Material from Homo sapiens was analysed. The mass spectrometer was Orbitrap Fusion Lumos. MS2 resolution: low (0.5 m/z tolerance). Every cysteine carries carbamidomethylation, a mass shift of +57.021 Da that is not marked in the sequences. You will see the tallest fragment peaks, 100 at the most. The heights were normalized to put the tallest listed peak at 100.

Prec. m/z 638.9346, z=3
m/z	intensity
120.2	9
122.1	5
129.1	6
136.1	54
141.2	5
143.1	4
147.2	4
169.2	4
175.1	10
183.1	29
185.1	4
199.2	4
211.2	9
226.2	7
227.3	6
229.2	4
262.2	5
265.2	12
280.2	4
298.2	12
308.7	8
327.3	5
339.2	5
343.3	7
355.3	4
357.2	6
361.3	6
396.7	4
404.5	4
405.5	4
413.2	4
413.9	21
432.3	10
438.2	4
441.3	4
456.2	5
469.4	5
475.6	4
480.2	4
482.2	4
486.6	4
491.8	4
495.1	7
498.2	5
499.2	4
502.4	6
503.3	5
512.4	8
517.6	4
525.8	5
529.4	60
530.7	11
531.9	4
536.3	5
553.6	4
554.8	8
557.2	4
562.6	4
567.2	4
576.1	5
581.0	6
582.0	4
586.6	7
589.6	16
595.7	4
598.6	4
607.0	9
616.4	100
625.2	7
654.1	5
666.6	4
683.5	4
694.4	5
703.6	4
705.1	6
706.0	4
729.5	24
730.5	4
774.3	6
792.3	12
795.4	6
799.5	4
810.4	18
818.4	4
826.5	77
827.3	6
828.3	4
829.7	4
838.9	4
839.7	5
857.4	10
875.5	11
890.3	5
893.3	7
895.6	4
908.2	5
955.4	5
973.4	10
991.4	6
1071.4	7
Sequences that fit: {"SS(ph)SVGS(ph)SSSYPISPAVSR": "doubtful", "S(ph)SSVGS(ph)SSSYPISPAVSR": "doubtful", "S(ph)SSVGSS(ph)SSYPISPAVSR": "doubtful", "SS(ph)SVGSS(ph)SSYPISPAVSR": "doubtful"}
The doubt is over which residue is modified.
Peak labels for the leading candidate: 616.4 y6 | 826.5 y8 | 529.4 y5 | 136.1 imm Y | 729.5 y7 | 413.9 y8(2+) | 265.2 y5(2+) | 175.1 y1 | 432.3 y4 | 361.3 y3 | 991.4 b10-H3PO4 | 262.2 y2 | 498.2 b5 | 480.2 b5-H2O | 441.3 b4 | 567.2 b6-H3PO4 | 730.5 y7 iso1